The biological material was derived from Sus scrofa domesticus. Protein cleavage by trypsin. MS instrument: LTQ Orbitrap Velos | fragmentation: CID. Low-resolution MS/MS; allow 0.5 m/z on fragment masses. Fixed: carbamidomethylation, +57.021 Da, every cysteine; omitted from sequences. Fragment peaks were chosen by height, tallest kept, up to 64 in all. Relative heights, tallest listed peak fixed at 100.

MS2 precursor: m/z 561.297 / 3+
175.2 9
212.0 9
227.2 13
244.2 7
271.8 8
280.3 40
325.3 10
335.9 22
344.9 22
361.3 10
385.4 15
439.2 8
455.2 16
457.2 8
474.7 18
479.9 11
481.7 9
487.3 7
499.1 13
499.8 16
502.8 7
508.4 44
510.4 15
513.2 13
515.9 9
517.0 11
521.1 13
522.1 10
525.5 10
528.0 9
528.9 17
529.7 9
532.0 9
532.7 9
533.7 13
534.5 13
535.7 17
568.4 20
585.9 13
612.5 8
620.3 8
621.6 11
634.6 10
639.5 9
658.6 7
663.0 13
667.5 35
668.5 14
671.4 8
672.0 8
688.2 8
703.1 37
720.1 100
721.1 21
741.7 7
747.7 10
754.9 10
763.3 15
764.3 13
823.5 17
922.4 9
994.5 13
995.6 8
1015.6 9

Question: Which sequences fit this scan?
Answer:
1. SRPNLVPTEEPMRR	confident

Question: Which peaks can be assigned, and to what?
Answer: y(1) (175.2); y(4) 2+ (280.3); y(5) (688.2); y(5) 2+ (344.9); y(8) (1015.6); y(8) 2+ (508.4); y(12) 2+ (720.1); b(2) (244.2); b(4) (455.2); b(5) (568.4); b(6) (667.5); b(9) (994.5); y(11) 2+ or y(5)-NH3 (671.4); b(6) iso1 (668.5); b(9) iso1 (995.6)